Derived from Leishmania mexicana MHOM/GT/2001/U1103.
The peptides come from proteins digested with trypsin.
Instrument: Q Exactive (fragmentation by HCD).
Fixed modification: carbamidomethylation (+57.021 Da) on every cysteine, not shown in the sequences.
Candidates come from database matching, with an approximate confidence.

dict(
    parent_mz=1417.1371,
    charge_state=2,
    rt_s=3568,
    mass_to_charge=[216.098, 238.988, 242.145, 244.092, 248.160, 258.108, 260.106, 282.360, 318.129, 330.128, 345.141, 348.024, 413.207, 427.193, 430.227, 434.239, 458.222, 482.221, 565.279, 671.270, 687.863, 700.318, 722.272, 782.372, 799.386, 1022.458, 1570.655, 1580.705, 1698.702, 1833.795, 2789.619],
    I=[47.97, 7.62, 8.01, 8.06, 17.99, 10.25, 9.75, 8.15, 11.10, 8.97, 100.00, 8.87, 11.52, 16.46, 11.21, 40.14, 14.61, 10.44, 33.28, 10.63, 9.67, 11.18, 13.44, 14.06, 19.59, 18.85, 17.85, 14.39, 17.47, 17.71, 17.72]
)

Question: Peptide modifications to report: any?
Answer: No modification to report.

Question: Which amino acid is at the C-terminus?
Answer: The residue is lysine (K).

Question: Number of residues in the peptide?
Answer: The peptide is 24 residues long.

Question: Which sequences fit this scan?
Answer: TNEIQNVAMHDGEMQIAEEQMWTK
Chance of being right: 99%

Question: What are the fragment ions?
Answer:
b2+: 216.098
internal NE: 244.092
y2+: 248.160
internal EQ: 258.108
internal MQ: 260.106
internal MW: 318.129
internal AEE: 330.128
b3+: 345.141
a4+: 430.227
y3+: 434.239
b4+: 458.222
y4+: 565.279
b6+: 700.318
b7-NH3+: 782.372
b7+: 799.386
y8+: 1022.458
b14+: 1570.655
y13+: 1580.705
b15+: 1698.702